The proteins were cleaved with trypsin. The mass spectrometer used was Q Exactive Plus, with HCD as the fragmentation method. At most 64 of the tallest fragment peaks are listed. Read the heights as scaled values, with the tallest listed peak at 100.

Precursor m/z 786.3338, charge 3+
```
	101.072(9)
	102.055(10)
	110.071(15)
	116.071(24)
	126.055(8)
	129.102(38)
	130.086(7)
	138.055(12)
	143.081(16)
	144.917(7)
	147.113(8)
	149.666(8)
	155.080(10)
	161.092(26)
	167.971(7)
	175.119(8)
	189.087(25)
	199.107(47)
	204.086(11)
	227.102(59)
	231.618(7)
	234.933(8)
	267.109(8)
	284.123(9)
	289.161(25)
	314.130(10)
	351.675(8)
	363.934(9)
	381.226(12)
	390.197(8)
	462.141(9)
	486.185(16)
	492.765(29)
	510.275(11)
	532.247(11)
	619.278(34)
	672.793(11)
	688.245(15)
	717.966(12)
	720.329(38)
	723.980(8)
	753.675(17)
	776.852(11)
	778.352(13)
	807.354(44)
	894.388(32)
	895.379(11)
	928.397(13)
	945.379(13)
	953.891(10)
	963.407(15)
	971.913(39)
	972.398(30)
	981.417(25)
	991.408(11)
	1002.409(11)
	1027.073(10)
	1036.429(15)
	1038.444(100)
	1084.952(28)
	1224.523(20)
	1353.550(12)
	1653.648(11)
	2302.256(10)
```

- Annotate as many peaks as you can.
  175.119  y1+
289.161  y3+
532.247  y5+
619.278  y6+
720.329  y7+
807.354  y8+
894.388  y9+
981.417  y10+
1038.444  y11+
928.397  y19++
971.913  y20++
1036.429  y21++
1084.952  y22++
189.087  b2+
963.407  y10-H2O+
161.092  a2+
199.107  TP internal
227.102  PE internal
486.185  PESGD internal
102.055  imm(E)

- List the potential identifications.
  1. STPESGDSDKESVGSSSTSNEGGR (confidence 90%)

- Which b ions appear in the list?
  b2.

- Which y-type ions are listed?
  y1, y3, y5, y6, y7, y8, y9, y10, y11, y19, y20, y21 and y22.